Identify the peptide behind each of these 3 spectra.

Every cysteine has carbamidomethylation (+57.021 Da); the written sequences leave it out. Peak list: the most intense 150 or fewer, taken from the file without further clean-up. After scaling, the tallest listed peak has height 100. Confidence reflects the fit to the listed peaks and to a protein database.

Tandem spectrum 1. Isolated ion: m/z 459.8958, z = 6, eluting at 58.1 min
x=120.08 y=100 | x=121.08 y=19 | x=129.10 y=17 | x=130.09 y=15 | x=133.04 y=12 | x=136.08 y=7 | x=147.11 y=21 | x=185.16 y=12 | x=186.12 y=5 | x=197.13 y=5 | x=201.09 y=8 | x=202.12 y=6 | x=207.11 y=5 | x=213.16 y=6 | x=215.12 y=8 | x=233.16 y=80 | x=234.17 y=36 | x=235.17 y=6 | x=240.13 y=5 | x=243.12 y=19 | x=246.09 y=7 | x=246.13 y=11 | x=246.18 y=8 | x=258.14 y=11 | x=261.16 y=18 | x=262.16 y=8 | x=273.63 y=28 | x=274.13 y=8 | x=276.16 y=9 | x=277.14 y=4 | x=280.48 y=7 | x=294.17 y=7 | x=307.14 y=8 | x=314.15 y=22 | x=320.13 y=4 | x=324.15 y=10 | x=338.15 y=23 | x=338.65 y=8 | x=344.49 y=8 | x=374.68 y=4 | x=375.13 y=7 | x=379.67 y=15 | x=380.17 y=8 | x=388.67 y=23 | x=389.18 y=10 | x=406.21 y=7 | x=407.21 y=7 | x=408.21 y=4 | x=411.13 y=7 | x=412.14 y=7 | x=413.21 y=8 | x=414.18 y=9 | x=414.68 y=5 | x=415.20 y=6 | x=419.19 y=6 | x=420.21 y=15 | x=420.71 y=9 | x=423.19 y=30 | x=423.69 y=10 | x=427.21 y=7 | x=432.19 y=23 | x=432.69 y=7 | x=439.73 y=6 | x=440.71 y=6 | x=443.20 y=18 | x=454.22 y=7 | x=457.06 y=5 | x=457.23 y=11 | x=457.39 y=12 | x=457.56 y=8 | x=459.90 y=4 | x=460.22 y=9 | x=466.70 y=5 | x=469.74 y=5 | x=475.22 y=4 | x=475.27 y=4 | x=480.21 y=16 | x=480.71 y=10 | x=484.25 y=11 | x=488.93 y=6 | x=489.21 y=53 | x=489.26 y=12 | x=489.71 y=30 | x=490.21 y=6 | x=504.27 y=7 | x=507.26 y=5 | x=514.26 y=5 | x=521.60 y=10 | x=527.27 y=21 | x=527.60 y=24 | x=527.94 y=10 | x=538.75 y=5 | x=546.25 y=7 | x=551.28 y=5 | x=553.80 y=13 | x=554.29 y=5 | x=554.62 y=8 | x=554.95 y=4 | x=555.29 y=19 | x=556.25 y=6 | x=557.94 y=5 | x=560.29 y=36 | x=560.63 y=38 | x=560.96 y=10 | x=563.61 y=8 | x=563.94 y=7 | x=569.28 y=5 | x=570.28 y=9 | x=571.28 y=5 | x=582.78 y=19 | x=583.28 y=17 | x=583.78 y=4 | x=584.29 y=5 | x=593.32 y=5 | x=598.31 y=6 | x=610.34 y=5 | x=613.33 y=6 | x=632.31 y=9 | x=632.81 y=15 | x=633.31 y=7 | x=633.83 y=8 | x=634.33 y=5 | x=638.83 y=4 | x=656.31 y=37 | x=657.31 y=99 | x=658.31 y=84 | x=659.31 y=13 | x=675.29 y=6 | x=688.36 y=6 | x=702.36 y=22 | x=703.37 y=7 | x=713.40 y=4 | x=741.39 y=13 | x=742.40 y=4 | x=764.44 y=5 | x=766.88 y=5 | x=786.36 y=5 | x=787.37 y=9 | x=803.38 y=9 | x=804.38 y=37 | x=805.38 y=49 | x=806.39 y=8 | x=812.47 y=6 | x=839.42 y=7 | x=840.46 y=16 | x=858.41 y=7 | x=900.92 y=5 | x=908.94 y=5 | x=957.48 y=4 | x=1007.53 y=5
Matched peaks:
147.11,y1
276.16,y2
413.21,y3
207.11,y3++
484.25,y4
555.29,y5
702.36,y6
839.42,y7
420.21,y7++
280.48,y7+++
469.74,y8++
488.93,y12+++
527.27,y13+++
560.29,y14+++
593.32,y15+++
294.17,b2
546.25,b4
273.63,b4++
675.29,b5
338.15,b5++
388.67,b6++
432.19,b7++
489.21,b8++
538.75,b9++
563.61,b14+++
908.94,b15++
129.10,y1-H2O
130.09,y1-NH3
258.14,y2-H2O
277.14,b2-NH3
379.67,b6-H2O++
423.19,b7-H2O++
480.21,b8-H2O++
457.06,prec-NH3^6
459.90,prec^6
427.21,internal-HFAA
514.26,internal-DRIE
120.08,imm. F
121.08,imm. F M+1
274.13,b4++ M+1
338.65,b5++ M+1
380.17,b6-H2O++ M+1
389.18,b6++ M+1
420.71,y7++ M+1
423.69,b7-H2O++ M+1
432.69,b7++ M+1
457.23,prec-NH3^6 M+1
457.39,prec-NH3^6 M+2
457.56,prec-NH3^6 M+3
480.71,b8-H2O++ M+1
489.71,b8++ M+1
490.21,b8++ M+2
527.60,y13+++ M+1
527.94,y13+++ M+2
560.63,y14+++ M+1
560.96,y14+++ M+2
563.94,b14+++ M+1
703.37,y6 M+1
Suggested sequence: HRHDETSNVVDRIEQVHFAAHEK - 99%
Intensity explained: 44%
Bond coverage: 18 of 22
Neutral mass: 2753.331 Da

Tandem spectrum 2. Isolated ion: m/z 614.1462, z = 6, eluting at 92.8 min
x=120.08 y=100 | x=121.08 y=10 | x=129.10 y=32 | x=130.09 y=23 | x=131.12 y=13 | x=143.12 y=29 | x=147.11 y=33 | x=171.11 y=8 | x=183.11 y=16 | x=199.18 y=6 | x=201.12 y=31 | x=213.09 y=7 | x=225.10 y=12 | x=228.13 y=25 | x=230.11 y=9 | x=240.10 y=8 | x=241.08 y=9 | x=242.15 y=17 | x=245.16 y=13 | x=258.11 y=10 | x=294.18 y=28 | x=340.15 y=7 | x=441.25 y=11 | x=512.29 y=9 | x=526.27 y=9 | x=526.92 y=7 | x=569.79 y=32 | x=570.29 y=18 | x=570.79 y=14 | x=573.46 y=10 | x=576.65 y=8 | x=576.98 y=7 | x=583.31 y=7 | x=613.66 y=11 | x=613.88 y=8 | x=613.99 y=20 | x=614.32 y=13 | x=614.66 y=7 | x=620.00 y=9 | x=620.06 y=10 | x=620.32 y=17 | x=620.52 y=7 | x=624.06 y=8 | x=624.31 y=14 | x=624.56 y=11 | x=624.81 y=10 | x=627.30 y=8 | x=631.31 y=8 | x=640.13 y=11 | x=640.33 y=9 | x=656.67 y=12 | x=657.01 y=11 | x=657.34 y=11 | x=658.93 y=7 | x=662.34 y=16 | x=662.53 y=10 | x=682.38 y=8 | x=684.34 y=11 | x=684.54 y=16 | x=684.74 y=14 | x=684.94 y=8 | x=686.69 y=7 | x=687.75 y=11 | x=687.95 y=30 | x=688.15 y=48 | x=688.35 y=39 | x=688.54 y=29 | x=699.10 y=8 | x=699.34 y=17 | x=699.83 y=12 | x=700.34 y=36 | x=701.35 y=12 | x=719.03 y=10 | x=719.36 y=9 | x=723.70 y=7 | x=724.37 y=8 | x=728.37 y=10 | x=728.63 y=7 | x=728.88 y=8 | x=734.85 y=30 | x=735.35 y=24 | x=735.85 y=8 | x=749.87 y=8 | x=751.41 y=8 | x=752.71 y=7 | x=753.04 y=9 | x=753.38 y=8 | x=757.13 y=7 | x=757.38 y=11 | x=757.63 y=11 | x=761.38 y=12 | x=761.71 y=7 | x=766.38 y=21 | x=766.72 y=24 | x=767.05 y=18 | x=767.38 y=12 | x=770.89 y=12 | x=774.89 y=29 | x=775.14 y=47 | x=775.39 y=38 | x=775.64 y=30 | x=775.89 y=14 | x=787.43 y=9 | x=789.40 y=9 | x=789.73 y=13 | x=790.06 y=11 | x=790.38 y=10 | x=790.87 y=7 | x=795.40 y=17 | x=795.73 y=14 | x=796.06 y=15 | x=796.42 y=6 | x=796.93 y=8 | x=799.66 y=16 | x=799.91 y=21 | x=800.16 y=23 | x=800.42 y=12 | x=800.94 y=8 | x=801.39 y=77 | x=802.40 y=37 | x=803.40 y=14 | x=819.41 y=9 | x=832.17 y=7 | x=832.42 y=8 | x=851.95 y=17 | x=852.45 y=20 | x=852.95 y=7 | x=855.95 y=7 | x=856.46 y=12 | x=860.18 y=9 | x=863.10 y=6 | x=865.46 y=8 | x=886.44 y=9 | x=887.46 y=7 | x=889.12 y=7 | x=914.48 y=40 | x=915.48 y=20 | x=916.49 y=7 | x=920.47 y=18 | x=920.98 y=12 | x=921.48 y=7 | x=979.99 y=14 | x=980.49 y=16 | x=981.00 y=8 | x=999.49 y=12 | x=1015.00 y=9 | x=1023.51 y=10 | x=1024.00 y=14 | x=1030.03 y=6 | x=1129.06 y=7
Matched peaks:
147.11,y1
294.18,y2
441.25,y3
512.29,y4
700.34,y6
801.39,y7
914.48,y8
526.27,y9++
569.79,y10++
627.30,y11++
734.85,y14++
228.13,b3
129.10,y1-H2O
130.09,y1-NH3
120.08,imm. F
121.08,imm. F M+1
570.29,y10++ M+1
570.79,y10++ M+2
701.35,y6 M+1
735.35,y14++ M+1
735.85,y14++ M+2
802.40,y7 M+1
803.40,y7 M+2
915.48,y8 M+1
916.49,y8 M+2
Suggested sequence: GGLQEVADQLELRRVGPQHQAGSDSHLTGMAFFK - 90%
Intensity explained: 29%
Bond coverage: 12 of 33
Neutral mass: 3678.834 Da

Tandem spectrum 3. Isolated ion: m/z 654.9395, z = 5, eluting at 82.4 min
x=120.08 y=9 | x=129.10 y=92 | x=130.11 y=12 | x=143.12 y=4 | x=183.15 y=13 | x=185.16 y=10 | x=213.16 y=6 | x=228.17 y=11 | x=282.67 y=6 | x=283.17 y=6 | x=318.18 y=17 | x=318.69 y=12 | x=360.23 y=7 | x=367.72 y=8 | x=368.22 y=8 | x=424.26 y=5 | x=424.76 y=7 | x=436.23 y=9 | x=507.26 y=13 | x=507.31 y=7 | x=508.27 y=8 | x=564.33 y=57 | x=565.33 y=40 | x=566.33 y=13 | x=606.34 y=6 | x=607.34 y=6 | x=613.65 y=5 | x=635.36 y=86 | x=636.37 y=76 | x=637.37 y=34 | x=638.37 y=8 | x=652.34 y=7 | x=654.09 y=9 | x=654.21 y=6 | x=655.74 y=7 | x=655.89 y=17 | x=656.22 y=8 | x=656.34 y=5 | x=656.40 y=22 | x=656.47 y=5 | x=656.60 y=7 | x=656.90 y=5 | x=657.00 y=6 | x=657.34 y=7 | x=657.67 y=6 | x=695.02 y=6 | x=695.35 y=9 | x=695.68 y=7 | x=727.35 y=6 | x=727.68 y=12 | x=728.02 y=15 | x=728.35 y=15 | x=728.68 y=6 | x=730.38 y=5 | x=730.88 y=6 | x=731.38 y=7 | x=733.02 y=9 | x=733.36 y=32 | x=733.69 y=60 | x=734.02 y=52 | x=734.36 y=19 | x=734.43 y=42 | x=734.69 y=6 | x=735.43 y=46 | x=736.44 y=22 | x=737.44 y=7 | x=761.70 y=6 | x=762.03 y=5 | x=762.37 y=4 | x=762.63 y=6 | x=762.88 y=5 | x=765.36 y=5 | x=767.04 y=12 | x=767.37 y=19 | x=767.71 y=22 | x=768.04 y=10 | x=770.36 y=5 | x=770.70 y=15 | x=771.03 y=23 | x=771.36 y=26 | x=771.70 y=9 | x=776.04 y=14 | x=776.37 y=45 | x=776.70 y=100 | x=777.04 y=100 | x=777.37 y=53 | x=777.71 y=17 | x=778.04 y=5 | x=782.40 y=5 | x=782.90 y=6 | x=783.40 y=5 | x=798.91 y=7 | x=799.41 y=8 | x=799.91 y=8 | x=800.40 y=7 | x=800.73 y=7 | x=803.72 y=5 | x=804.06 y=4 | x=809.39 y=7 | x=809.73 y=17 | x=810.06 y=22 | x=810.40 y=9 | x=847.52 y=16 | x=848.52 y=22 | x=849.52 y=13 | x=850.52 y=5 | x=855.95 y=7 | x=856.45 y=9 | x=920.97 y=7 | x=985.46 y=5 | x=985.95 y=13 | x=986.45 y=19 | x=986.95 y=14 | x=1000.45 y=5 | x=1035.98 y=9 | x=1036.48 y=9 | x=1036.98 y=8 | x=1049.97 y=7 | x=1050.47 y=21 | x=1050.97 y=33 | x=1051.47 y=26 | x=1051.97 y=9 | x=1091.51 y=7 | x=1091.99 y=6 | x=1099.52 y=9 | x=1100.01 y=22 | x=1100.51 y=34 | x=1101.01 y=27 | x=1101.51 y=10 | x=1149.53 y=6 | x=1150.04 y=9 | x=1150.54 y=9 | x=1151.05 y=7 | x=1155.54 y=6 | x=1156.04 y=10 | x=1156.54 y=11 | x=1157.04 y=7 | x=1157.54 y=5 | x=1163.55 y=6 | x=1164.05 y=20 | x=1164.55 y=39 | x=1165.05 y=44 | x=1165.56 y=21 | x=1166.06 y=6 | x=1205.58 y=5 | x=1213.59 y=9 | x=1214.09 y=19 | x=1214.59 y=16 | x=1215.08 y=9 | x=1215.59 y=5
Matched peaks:
360.23,y3
507.31,y4
564.33,y5
282.67,y5++
635.36,y6
318.18,y6++
734.43,y7
367.72,y7++
847.52,y8
424.26,y8++
228.17,b2
129.10,y1-H2O
120.08,imm. F
130.11,y1-H2O M+1
318.69,y6++ M+1
565.33,y5 M+1
566.33,y5 M+2
Suggested sequence: KVTAFVPRDGCLNHIEENDEVLVAGFGRK - 90%
Intensity explained: 19%
Bond coverage: 7 of 28
Neutral mass: 3269.661 Da

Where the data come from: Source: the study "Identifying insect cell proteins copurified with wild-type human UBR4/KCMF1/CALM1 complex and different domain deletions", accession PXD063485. The biological source of the sample is Trichoplusia ni. Recorded for this sample: strain: High Five cells; material: purified recombinant human UBR4/KCMF1/CALM1 complex with copurified insect proteins; extract: HisTrap affinity and size-exclusion purification. The proteins were cleaved with trypsin. MS2 spectra: HCD, acquired on Orbitrap Exploris 480.